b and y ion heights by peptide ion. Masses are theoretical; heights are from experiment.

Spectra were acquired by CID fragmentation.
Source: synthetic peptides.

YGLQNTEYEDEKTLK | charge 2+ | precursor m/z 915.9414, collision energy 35
260.197 20 y2
334.176 80 b3
361.245 200 y3
431.729 10 y7^2
462.235 130 b4
489.340 170 y4
513.261 30 y8^2
576.278 90 b5
577.782 30 y9^2
618.382 490 y5
628.306 20 y10^2
677.325 70 b6
685.328 40 y11^2
733.409 370 y6
735.823 30 b12^2
749.357 190 y12^2
786.347 60 b13^2
806.368 549 b7
834.410 310 y14^2
842.889 130 b14^2
862.452 440 y7
969.431 50 b8
1025.515 999 y8
1098.474 70 b9
1154.558 669 y9
1213.501 280 b10
1255.605 679 y10
1342.543 110 b11
1369.648 779 y11
1470.638 120 b12
1497.707 80 y12
1571.686 70 b13
1667.812 40 y14
1684.770 90 b14

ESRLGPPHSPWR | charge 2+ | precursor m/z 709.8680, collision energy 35
369.201 39 b7^2
373.183 78 b3
438.727 59 y7^2
458.251 157 y3
467.238 39 y8^2
481.246 39 b9^2
486.267 39 b4
523.780 39 y9^2
543.289 78 b5
545.283 137 y4
601.831 59 y10^2
622.812 59 b11^2
640.341 20 b6
645.347 999 y11^2
682.342 98 y5
779.395 59 y6
874.453 98 b8
876.448 137 y7
933.469 215 y8
961.485 118 b9
1046.553 196 y9
1244.617 98 b11
1289.686 59 y11

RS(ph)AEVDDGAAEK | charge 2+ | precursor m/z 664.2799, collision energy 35
276.155 70 y2
324.107 90 b2
347.193 120 y3
395.144 10 b3
418.230 30 y4
427.158 30 b7^2
455.669 20 b8^2
475.251 999 y5
491.187 30 b9^2
524.186 120 b4
526.706 30 b10^2
586.229 40 y11^2
590.278 799 y6
591.227 160 b11^2
623.255 200 b5
705.305 180 y7
738.282 370 b6
804.373 170 y8
853.309 430 b7
910.330 30 b8
933.416 70 y9
981.367 90 b9
1004.453 190 y10
1052.404 90 b10
1171.451 20 y11
1181.447 180 b11